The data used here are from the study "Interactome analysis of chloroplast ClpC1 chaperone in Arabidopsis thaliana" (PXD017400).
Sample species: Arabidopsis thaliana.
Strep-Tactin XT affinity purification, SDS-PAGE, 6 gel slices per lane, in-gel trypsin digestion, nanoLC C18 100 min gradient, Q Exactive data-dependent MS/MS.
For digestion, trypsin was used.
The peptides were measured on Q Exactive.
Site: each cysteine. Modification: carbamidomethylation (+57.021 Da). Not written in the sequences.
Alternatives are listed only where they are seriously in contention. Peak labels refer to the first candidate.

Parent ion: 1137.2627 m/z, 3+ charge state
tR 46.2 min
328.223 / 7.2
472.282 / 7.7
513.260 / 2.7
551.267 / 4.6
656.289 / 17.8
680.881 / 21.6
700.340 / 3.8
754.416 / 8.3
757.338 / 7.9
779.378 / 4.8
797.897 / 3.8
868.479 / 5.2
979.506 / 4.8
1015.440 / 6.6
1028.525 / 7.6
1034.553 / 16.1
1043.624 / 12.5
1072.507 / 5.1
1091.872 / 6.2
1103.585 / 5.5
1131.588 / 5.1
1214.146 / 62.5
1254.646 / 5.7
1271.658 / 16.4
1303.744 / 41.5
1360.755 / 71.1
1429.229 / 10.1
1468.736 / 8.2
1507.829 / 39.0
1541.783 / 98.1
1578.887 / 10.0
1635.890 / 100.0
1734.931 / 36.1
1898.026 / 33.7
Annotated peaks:
- y9, 1043.62
- y11, 1303.74
- y12, 1360.76
- y12(2+), 680.88
- y13, 1507.83
- y13(2+), 754.42
- y14, 1578.89
- y15, 1635.89
- y16, 1734.93
- y17, 1898.03
- y19(2+), 1034.55
- y22(2+), 1214.15
- y23(2+), 1271.66
- y28(2+), 1541.78
- b3, 328.22
- b8, 868.48
- precursor-17(3+), 1131.59
- internal PESNLD, 656.29
Putative IDs: {"IITPESNLDPFDGLYVGAFGPYGTEIVQLKR": "very likely, 90%"}
PTMs: none
Formula: C158H241N37O47
Explained intensity: 86%
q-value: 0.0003
Residues whose order the peaks leave open: I1-T3, P4-L8, P10-D12, G13-L14, P21-Y22, G23-R31